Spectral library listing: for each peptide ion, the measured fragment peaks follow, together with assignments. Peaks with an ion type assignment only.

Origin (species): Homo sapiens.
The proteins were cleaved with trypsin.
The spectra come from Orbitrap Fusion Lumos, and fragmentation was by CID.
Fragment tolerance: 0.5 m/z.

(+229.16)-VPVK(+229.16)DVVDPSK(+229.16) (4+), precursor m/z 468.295
280.7(53) <y3++>
329.2(15) <b1>
338.2(38) <y4++>
376.3(6) <y1>
437.8(12) <y6++>
463.2(5) <y2>
499.3(19) <b5++>
542.4(9) <y3-H2O>
548.8(41) <b6++>
560.4(22) <y3>
561.3(4) <y3 isotope>
598.5(70) <b7++>
656.0(100) <b8++>
657.3(15) <y4-H2O>
675.4(9) <y4>
Match confidence: 99%

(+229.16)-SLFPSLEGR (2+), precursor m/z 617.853
215.1(5) <y2-NH3>
232.1(37) <y2>
317.2(13) <b1>
402.3(6) <a2>
430.3(28) <b2>
474.2(4) <y4>
549.3(11) <a3>
577.3(60) <b3>
578.4(6) <b3 isotope>
608.9(57) <prec-H2O++>
658.4(43) <y6>
659.5(4) <y6 isotope>
761.5(9) <b5>
805.4(30) <y7>
846.5(4) <a6>
874.5(20) <b6>
918.5(19) <y8>
975.6(10) <a7>
1003.6(100) <b7>
1004.6(7) <b7 isotope>
1060.5(13) <b8>
Match confidence: 99%